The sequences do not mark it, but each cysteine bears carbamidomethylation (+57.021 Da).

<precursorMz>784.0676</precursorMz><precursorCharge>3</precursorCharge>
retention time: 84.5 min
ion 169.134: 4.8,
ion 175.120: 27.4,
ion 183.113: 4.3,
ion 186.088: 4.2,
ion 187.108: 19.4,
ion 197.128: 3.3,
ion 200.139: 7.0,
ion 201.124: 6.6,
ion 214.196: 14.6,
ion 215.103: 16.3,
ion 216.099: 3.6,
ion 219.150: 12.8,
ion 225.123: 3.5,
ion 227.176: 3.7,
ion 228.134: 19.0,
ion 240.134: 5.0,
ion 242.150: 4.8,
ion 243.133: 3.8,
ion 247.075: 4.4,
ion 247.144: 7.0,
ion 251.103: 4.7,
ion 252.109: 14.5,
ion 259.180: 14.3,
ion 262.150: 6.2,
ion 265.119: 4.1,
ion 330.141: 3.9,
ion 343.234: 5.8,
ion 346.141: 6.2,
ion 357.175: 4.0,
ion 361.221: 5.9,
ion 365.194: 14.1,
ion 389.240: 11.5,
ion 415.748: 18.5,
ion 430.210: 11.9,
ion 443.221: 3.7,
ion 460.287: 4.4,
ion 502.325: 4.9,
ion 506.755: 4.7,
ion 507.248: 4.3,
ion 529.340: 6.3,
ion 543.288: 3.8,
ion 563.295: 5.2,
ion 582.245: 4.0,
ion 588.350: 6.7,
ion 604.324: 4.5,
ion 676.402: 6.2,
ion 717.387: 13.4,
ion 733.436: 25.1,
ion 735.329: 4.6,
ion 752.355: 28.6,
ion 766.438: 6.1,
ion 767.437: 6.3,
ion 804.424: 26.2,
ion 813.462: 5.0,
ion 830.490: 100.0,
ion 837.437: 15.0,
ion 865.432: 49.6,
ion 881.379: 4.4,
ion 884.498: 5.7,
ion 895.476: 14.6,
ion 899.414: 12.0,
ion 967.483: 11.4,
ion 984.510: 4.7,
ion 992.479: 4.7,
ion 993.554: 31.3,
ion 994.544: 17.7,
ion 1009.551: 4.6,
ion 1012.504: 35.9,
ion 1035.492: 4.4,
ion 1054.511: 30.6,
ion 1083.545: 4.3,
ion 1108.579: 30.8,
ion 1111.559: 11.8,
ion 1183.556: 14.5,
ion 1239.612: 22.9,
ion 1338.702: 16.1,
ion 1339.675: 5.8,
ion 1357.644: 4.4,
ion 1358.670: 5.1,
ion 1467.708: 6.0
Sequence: NHIGCLGIFVMDYPGFQIIR [high]
Mods: only the fixed ones | Chemical formula: C108H164N28O27S2 | Matched intensity: 56% | Cleavages seen: 13 of 19 | Protein match: Phosphatidylinositol-specific phospholipase C X domain-containing protein (DPMN_137937, A0A9D4G5N2) | Precursor neutral mass: 2349.181 Da | Stretches of unproven order: N1-H2, G4-C5, L6-G7, G15-F16, Q17-I19
Fragment ions:
* 175.120 = y1
* 219.150 = internal FV-CO
* 227.176 = internal II
* 242.150 = internal QI
* 247.075 = internal MD
* 247.144 = internal FV
* 252.109 = b2
* 346.141 = internal VMD
* 365.194 = b3
* 415.748 = y7++
* 430.210 = internal PGFQ
* 506.755 = b9++
* 529.340 = y4
* 582.245 = b5
* 733.436 = y6
* 735.329 = b7-NH3
* 752.355 = b7
* 813.462 = y7-NH3
* 830.490 = y7
* 837.437 = a8
* 865.432 = b8
* 984.510 = y17-H2O++
* 993.554 = y8
* 1012.504 = b9
* 1108.579 = y9
* 1111.559 = b10
* 1239.612 = y10
* 1338.702 = y11
* 1357.644 = b12

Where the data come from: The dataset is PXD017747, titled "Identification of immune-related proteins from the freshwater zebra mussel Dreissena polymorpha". Sample species: Dreissena polymorpha. The peptides come from proteins digested with trypsin. Instrument of acquisition: Q Exactive HF.